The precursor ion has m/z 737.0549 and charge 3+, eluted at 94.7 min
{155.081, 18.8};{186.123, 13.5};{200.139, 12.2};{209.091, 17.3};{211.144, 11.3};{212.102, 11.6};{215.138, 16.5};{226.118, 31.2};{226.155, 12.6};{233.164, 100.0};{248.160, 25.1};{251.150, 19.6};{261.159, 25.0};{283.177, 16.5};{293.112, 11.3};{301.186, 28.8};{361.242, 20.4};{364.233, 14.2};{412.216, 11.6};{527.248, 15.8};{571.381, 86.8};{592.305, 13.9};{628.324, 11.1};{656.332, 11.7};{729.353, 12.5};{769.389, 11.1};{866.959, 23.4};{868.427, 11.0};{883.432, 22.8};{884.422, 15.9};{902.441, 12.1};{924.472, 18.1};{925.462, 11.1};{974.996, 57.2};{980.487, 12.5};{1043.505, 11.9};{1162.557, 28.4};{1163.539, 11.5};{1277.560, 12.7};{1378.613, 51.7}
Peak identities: 233.164 [a2], 571.381 [y5], 974.996 [y17^2], 248.160 [y2], 261.159 [b2], 866.959 [y15^2], 361.242 [y3], 924.472 [y16^2], 215.138 [LT internal], 211.144 [PL internal]
Leading candidate: FLTDGMLVREMMVDPLLTK [90%]
PTMs: none
Calculated monoisotopic mass: 2208.1357 Da
Matched intensity: 44%
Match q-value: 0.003
Neutral mass: 2208.143 Da

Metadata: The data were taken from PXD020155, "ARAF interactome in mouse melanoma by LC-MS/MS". Sample from Mus musculus. Experimental condition: strain: NRAS-mutated mouse melanoma cells; material: cultured melanoma cells; medium: HAM F-12 with 10% fetal bovine serum; extract: anti-ARAF immunoprecipitation, on-bead tryptic digest. The protease used was trypsin. Run on Q Exactive HF-X, fragmented with HCD.